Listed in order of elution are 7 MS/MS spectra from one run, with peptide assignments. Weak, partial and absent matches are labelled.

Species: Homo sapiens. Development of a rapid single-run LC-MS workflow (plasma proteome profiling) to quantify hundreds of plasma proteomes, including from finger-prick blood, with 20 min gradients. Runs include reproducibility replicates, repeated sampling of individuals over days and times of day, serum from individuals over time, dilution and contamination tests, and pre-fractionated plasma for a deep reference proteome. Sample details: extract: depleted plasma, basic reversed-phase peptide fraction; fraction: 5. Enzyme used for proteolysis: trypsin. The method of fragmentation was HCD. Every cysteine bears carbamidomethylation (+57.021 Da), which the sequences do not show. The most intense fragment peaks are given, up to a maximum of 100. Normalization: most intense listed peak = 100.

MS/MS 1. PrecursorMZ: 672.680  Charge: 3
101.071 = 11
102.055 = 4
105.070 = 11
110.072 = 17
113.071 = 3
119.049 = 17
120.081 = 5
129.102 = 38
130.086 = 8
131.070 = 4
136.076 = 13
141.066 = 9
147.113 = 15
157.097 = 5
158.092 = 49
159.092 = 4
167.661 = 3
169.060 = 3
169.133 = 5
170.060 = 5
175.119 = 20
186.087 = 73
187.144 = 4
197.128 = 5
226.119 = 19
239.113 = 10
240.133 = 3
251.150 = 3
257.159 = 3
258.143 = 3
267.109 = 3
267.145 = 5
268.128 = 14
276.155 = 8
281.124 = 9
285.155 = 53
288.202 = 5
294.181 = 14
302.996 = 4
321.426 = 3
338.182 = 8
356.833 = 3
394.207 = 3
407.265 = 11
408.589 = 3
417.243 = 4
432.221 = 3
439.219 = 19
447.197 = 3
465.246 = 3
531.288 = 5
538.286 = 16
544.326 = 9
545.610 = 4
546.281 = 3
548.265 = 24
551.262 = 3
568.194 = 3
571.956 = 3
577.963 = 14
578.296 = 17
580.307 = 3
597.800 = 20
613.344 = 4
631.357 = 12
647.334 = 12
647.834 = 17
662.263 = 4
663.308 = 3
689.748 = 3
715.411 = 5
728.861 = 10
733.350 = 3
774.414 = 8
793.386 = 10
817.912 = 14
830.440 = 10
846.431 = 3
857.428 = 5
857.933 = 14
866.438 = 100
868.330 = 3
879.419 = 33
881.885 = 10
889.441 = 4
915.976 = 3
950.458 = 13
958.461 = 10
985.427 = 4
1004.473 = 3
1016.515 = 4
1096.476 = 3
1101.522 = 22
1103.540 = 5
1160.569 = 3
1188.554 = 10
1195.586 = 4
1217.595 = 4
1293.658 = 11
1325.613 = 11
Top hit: NAVPPVIHSPN(+0.98)DHVVYEK
Assignment confidence: near certain, 99%
Neutral mass: 2015.018 Da
Interpreted peaks: 102.055 E immonium | 110.072 H immonium | 129.102 y1-18 | 130.086 y1-17 | 136.076 Y immonium | 147.113 y1 | 158.092 a2 | 169.060 b2-17 | 169.133 int(VP-28) | 186.087 b2 | 197.128 int(VP) | 251.150 int(IH) | 257.159 a3 | 258.143 y2-18 | 267.145 b3-18 | 268.128 b3-17 | 276.155 y2 | 285.155 b3 | 294.181 int(VPP) | 338.182 int(IHS) | 407.265 int(PPVI) | 439.219 y3 | 538.286 y4 | 544.326 int(PPVIH) | 551.262 y9^2 | 577.963 y15^3 | 578.296 y15^3 13C | 631.357 int(PPVIHS) | 663.308 y11^2 | 774.414 y6 | 817.912 y14^2 | 857.428 y15-18^2 | 866.438 y15^2 | 889.441 y7 | 915.976 y16^2 | 1004.473 y8 | 1101.522 y9 | 1188.554 y10 | 1325.613 y11

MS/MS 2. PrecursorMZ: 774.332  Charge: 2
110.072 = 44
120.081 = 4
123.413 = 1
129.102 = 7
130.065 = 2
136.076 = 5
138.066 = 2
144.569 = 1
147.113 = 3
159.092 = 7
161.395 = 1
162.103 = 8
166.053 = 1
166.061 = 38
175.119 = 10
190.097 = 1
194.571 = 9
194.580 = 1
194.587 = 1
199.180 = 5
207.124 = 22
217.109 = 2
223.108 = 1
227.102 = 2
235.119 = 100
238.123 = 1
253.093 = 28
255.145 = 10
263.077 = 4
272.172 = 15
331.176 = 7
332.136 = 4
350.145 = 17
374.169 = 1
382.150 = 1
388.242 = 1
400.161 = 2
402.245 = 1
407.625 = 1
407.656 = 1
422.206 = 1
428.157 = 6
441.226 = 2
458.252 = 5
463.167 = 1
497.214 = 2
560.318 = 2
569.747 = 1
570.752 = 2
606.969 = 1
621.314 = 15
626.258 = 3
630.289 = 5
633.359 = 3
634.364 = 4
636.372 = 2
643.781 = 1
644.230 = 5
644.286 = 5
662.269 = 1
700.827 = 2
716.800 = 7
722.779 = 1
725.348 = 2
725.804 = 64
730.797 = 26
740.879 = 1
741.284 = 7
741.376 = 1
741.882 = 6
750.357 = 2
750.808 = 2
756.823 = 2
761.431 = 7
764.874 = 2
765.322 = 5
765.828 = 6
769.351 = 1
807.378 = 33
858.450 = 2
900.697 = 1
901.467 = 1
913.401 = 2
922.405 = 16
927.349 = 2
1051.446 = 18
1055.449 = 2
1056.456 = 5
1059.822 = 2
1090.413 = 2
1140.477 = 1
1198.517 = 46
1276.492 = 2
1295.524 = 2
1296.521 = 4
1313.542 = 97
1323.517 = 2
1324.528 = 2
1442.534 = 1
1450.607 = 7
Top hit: PHDFEN(+0.98)GEYWPR
Assignment confidence: near certain, 99%
Neutral mass: 1546.649 Da
Interpreted peaks: 110.072 H immonium | 120.081 F immonium | 136.076 Y immonium | 159.092 W immonium | 175.119 y1 | 207.124 a2 | 217.109 b2-18 | 235.119 b2 | 253.093 int(HD) | 255.145 y2-17 | 272.172 y2 | 332.136 b3-18 | 350.145 b3 | 400.161 int(HDF) | 441.226 y3-17 | 458.252 y3 | 497.214 b4 | 621.314 y4 | 626.258 b5 | 716.800 y11-18^2 | 725.804 y11^2 | 741.284 b6 | 750.357 y5 | 765.322 p-18^2 | 765.828 p-18^2 13C | 807.378 y6 | 922.405 y7 | 927.349 b8 | 1051.446 y8 | 1090.413 b9 | 1198.517 y9 | 1276.492 b10 | 1295.524 y10-18 | 1296.521 y10-17 | 1313.542 y10 | 1450.607 y11

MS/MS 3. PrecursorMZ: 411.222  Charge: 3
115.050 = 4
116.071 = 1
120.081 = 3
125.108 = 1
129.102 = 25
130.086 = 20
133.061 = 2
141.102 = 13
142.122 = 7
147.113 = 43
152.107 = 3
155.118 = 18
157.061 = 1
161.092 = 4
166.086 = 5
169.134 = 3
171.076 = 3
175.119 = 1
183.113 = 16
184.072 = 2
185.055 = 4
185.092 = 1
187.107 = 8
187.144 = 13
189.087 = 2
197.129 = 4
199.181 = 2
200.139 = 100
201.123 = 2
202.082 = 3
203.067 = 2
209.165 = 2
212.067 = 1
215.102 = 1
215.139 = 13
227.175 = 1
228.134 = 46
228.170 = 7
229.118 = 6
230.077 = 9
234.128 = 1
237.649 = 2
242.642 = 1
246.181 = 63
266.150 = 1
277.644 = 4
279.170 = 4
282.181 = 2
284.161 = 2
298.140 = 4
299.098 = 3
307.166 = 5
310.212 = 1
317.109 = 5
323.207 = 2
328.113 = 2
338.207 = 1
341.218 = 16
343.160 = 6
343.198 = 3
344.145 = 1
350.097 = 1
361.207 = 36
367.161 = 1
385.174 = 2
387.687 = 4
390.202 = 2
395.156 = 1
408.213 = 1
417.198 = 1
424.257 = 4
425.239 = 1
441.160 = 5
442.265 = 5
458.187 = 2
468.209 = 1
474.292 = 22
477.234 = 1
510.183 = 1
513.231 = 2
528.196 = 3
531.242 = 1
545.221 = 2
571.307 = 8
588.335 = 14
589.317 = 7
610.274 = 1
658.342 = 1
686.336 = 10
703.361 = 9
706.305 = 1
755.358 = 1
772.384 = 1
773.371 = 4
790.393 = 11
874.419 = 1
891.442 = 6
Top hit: NILTSN(+0.98)NIDVK
Assignment confidence: toss-up, 50%
Close rivals: NILTSNN(+0.98)IDVK - toss-up, 45%
The doubt is over which residue is modified.
Neutral mass: 1230.644 Da
Interpreted peaks (best match): 129.102 y1-18 | 130.086 y1-17 | 147.113 y1 | 161.092 int(TS-28) | 171.076 int(TS-18) | 185.055 int(SN(+0.98)-18) | 187.107 int(DV-28) | 187.144 int(LT-28) | 189.087 int(TS) | 197.129 int(LT-18) | 199.181 int(IL-28) | 200.139 a2 | 201.123 int(ID-28) | 202.082 int(N(+0.98)N-28) | 203.067 int(SN(+0.98)) | 215.102 int(DV) | 215.139 int(LT) | 227.175 int(IL) | 228.134 b2 | 228.170 y2-18 | 229.118 int(ID) | 230.077 int(N(+0.98)N) | 237.649 y4^2 | 246.181 y2 | 299.098 int(SN(+0.98)N-18) | 317.109 int(SN(+0.98)N) | 323.207 b3-18 | 341.218 b3 | 343.160 int(N(+0.98)NI) | 343.198 y3-18 | 361.207 y3 | 417.198 int(LTSN(+0.98)) | 424.257 b4-18 | 425.239 b4-17 | 442.265 b4 | 458.187 int(N(+0.98)NID) | 474.292 y4 | 571.307 y5-17 | 588.335 y5 | 686.336 y6-17 | 703.361 y6 | 772.384 y7-18 | 773.371 y7-17 | 790.393 y7 | 874.419 y8-17 | 891.442 y8

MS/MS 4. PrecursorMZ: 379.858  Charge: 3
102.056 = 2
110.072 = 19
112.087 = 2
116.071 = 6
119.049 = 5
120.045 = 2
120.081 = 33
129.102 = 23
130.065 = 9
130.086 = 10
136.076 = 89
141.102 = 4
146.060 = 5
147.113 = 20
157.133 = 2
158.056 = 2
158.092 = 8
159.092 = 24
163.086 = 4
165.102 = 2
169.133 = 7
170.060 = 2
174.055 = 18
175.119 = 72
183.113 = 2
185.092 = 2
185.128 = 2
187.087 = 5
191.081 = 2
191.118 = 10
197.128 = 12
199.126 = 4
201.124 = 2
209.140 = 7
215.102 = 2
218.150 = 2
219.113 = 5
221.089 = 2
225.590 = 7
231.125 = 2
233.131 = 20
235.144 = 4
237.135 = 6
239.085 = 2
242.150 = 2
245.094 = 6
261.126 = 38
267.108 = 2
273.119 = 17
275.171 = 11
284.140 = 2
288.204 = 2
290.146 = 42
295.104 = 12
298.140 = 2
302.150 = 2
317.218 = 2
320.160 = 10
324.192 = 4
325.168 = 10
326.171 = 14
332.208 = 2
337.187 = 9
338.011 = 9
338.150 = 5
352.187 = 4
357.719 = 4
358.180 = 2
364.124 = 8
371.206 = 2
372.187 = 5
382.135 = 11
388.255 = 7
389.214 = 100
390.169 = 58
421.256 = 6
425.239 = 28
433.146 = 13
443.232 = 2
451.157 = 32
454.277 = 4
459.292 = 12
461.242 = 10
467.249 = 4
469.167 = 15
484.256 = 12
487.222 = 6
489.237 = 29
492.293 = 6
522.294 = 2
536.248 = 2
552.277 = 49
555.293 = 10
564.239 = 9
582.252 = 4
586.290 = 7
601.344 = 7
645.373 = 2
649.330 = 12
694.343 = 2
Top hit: M(+15.99)LEVPYVDR
Assignment confidence: near certain, 99%
Neutral mass: 1136.552 Da
Interpreted peaks: 102.056 E immonium | 112.087 R-17 immonium | 136.076 Y immonium | 158.092 y1-17 | 175.119 y1 | 197.128 b2-64 | 215.102 int(VD) | 233.131 a2 | 261.126 b2 | 273.119 y2-17 | 290.146 y2 | 325.168 y5^2 | 326.171 b3-64 | 371.206 y3-18 | 372.187 y3-17 | 389.214 y3 | 390.169 b3 | 425.239 b4-64 | 461.242 a4 | 489.237 b4 | 522.294 b5-64 | 552.277 y4 | 586.290 b5 | 649.330 y5

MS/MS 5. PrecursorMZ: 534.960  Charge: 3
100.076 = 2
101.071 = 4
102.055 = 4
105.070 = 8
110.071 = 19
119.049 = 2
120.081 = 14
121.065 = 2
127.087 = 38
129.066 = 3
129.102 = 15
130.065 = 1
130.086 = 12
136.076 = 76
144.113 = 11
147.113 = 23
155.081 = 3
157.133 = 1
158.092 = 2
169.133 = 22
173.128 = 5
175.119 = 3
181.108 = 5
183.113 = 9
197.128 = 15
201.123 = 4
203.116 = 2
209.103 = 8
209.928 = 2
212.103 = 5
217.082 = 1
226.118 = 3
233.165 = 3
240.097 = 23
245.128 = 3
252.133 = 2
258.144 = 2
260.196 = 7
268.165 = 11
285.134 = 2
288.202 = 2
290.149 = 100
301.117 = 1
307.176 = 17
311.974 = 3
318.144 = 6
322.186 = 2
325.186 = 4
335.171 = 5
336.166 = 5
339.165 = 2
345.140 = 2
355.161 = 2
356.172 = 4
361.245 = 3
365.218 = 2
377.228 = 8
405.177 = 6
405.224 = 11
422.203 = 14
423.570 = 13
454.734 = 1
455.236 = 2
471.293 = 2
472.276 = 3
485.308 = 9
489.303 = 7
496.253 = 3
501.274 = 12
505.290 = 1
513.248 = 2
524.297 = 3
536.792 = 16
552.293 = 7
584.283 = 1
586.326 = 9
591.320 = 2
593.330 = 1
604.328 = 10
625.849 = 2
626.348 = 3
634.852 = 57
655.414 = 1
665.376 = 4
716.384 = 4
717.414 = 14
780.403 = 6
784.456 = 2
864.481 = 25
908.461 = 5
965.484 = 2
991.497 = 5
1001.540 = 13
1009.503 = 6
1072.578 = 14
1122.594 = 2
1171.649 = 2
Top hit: (+43.01)-KYPVAHFIDQTLK
Assignment confidence: toss-up, 50%
Close rivals: K(+43.01)YPVAHFIDQTLK - toss-up, 45%
The doubt is over which residue is modified.
Neutral mass: 1601.858 Da
Interpreted peaks (best match): 101.071 Q immonium | 110.071 H immonium | 120.081 F immonium | 129.102 y1-18 | 130.086 y1-17 | 136.076 Y immonium | 144.113 a1 | 147.113 y1 | 169.133 int(PV-28) | 181.108 int(AH-28) | 197.128 int(PV) | 209.103 int(AH) | 260.196 y2 | 268.165 int(PVA) | 285.134 int(HF) | 307.176 a2 | 318.144 b2-17 | 335.171 b2 | 345.140 int(DQT) | 356.172 int(AHF) | 361.245 y3 | 405.224 int(PVAH) | 423.570 y11^3 | 471.293 y4-18 | 472.276 y4-17 | 489.303 y4 | 501.274 y8^2 | 513.248 int(HFID) | 536.792 y9^2 | 552.293 int(PVAHF) | 586.326 y10^2 | 604.328 y5 | 625.849 y11-18^2 | 626.348 y11-18^2 13C | 634.852 y11^2 | 665.376 int(PVAHFI) | 716.384 y12^2 | 717.414 y6 | 864.481 y7 | 1001.540 y8 | 1072.578 y9 | 1171.649 y10
Likely also present: EVGPPLPQEAVPLQK (3+, m/z 534.63): 485.308 y4 | 593.330 b6 | 655.414 y6 | 784.456 y7

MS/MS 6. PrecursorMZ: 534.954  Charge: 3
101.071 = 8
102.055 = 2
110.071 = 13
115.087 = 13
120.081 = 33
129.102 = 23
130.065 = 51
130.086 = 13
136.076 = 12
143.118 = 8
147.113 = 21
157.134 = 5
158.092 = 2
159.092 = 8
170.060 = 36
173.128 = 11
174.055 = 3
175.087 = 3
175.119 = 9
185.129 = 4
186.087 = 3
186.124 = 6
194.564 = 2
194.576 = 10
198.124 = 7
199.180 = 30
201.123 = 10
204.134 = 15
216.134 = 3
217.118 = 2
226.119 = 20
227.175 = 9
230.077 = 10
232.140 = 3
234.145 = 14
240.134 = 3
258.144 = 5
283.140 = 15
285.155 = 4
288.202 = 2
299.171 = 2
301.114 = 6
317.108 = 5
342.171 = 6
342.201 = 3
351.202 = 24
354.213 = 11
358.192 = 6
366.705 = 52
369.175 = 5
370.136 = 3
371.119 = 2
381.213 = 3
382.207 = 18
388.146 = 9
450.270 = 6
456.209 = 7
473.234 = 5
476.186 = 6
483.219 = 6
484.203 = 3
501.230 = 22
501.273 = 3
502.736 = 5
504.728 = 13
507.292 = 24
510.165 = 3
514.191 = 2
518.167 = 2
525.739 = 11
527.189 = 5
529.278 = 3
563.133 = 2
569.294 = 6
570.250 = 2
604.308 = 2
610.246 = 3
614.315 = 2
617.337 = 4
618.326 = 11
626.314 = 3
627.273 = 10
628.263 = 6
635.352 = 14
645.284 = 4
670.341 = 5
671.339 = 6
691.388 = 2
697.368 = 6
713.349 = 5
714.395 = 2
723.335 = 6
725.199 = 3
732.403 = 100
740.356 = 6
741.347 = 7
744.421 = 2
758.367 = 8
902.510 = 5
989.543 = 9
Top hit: LSN(+0.98)NALSGLPQGVFGK
Assignment confidence: toss-up, 60%
Close rivals: LSNN(+0.98)ALSGLPQGVFGK - long shot, 35%
The doubt is over which residue is modified.
Neutral mass: 1601.840 Da
Interpreted peaks (best match): 101.071 Q immonium | 120.081 F immonium | 129.102 y1-18 | 130.086 y1-17 | 147.113 y1 | 157.134 int(AL-28) | 158.092 int(NA-28) | 173.128 a2 | 185.129 int(AL) | 186.087 int(NA) | 186.124 y2-18 | 198.124 int(PQ-28) | 201.123 b2 | 204.134 y2 | 226.119 int(PQ) | 230.077 int(N(+0.98)N) | 240.134 int(LSG-18) | 258.144 int(LSG) | 283.140 int(PQG) | 285.155 int(QGV) | 299.171 int(NAL) | 301.114 int(N(+0.98)NA) | 317.108 int(SN(+0.98)N) | 351.202 y3 | 358.192 y7-17^2 | 366.705 y7^2 | 382.207 int(PQGV) | 388.146 int(SN(+0.98)NA) | 450.270 y4 | 473.234 a5 | 483.219 b5-18 | 484.203 b5-17 | 501.230 b5 | 507.292 y5 | 529.278 p-17^3 | 614.315 b6 | 618.326 y6-17 | 635.352 y6 | 732.403 y7 | 740.356 b8-18 | 741.347 b8-17 | 758.367 b8 | 902.510 y9 | 989.543 y10

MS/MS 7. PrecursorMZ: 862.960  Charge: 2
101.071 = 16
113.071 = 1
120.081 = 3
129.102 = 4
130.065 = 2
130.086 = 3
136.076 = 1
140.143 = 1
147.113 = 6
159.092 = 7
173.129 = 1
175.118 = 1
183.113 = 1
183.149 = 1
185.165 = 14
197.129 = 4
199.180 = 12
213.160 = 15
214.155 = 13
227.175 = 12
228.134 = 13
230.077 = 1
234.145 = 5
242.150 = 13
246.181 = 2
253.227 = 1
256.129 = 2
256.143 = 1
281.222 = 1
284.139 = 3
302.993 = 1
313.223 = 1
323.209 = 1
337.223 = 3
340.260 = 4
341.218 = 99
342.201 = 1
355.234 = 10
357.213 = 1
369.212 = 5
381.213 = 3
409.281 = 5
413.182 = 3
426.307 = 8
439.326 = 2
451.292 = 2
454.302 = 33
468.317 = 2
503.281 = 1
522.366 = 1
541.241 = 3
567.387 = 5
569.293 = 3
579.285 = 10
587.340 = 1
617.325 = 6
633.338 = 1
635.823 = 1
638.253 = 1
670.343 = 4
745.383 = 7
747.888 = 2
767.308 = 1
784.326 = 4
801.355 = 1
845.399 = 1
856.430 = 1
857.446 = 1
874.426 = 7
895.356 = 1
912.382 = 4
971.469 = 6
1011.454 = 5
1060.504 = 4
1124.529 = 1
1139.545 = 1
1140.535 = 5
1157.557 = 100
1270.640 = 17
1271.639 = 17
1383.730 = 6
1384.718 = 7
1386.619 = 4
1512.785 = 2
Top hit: IVQILPWEQNEQVK selected as M+1
Assignment confidence: very likely, 90%
Neutral mass: 1723.905 Da (M+1 peak)
Interpreted peaks: 101.071 Q immonium | 129.102 y1-18 | 130.086 y1-17 | 147.113 y1 | 159.092 W immonium | 185.165 a2 | 199.180 int(IL-28) | 213.160 b2 | 214.155 int(QI-28) | 227.175 int(IL) | 228.134 int(VQ) | 242.150 int(QI) | 246.181 y2 | 256.143 int(PW-28) | 284.139 int(PW) | 313.223 a3 | 323.209 b3-18 | 341.218 b3 | 355.234 int(QIL) | 357.213 y3-17 | 413.182 int(PWE) | 426.307 a4 | 454.302 b4 | 503.281 y4 | 541.241 int(PWEQ) | 567.387 b5 | 579.285 y9^2 | 617.325 y5 | 635.823 y10^2 | 745.383 y6 | 747.888 y12-17^2 | 784.326 int(PWEQNE) | 874.426 y7 | 1060.504 y8 | 1139.545 y9-18 | 1140.535 y9-17 | 1157.557 y9 | 1270.640 y10 | 1271.639 y10 13C | 1383.730 y11